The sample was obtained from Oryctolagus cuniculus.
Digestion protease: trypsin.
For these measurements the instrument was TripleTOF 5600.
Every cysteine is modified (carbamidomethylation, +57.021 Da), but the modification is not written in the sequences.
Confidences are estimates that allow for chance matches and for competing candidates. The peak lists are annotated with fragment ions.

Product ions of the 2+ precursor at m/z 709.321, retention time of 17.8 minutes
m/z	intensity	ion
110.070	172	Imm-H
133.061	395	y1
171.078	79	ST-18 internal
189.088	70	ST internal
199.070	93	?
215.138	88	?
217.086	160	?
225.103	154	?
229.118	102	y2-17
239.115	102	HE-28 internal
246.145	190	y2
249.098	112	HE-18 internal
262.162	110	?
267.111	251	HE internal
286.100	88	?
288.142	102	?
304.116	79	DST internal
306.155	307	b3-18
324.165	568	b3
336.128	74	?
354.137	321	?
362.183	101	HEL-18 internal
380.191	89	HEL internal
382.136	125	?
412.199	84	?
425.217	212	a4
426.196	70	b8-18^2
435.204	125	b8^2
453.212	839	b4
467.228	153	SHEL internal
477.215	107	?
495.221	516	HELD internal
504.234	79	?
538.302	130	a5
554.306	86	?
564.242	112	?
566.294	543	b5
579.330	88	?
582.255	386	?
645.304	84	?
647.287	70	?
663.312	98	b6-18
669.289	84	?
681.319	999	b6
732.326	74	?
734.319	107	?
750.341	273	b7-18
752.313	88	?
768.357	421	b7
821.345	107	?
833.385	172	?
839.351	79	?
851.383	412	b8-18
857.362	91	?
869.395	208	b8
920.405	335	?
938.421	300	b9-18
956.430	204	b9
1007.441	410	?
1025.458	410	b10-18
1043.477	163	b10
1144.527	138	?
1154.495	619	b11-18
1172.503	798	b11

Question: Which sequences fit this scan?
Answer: {"VSHELDSTSSEIN": "90%"}

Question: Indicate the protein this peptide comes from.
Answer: Osteopontin (SPP1, P31097), residues 299 to 311.

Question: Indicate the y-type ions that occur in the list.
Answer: y1 and y2.

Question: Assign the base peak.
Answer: The signal at m/z 681.319 corresponds to b6, namely the first 6 residues (VSHELD), charge 1+.

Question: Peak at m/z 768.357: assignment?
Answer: Ion b7 is the peak at m/z 768.357: the first 7 residues (VSHELDS), charge 1+.